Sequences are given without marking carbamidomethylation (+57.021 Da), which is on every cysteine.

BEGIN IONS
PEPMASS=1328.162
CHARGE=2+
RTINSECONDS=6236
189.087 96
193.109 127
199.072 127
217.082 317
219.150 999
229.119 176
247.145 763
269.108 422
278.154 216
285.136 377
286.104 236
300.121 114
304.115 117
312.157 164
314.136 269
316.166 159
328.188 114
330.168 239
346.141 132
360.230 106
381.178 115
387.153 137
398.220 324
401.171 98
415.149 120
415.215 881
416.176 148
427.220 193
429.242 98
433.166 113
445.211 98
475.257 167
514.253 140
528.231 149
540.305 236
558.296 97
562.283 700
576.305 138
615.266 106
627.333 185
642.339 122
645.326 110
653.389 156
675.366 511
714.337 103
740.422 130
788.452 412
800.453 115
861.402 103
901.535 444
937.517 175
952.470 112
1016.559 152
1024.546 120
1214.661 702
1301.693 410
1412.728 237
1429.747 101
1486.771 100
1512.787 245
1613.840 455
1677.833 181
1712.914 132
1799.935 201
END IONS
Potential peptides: {"FVLDTSESVTM(ox)QSPTDILLFHMK": "99%"}
Modified residues: oxidation on M11
Theoretical neutral mass: 2654.2972 Da
Share of listed intensity explained: 82%
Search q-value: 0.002
From protein: Collagen alpha-2(VI) chain (COL6A2, P12110)
Protein positions: 49-71
What each peak is:
m/z 189.087: TS internal
m/z 199.072: DT-H2O internal
m/z 217.082: DT internal
m/z 219.150: a2
m/z 229.119: LD internal
m/z 247.145: b2
m/z 269.108: HM internal
m/z 278.154: y2
m/z 285.136: FH internal
m/z 286.104: DTS-H2O internal
m/z 304.115: DTS internal
m/z 312.157: LDT-H2O internal
m/z 314.136: PTD internal
m/z 328.188: VLD internal
m/z 330.168: LDT internal
m/z 360.230: b3
m/z 398.220: LFH internal
m/z 401.171: SPTD internal
m/z 415.215: y3
m/z 416.176: FHM internal
m/z 427.220: PTDI internal
m/z 475.257: b4
m/z 540.305: PTDIL internal
m/z 558.296: b5-H2O
m/z 562.283: y4
m/z 576.305: b5
m/z 645.326: b6-H2O
m/z 653.389: PTDILL internal
m/z 675.366: y5
m/z 788.452: y6
m/z 861.402: b8-H2O
m/z 901.535: y7
m/z 1016.559: y8
m/z 1214.661: y10
m/z 1301.693: y11
m/z 1412.728: y12-NH3
m/z 1429.747: y12
m/z 1512.787: y13-CH4SO
m/z 1613.840: y14-CH4SO
m/z 1677.833: y14
m/z 1712.914: y15-CH4SO
m/z 1799.935: y16-CH4SO

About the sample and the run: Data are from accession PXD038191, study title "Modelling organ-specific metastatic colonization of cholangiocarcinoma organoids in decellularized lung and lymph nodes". The analysed material came from Homo sapiens. Sample details: material: decellularized lung tissue. Digest: trypsin. Data were collected with HCD fragmentation on Orbitrap Fusion Lumos.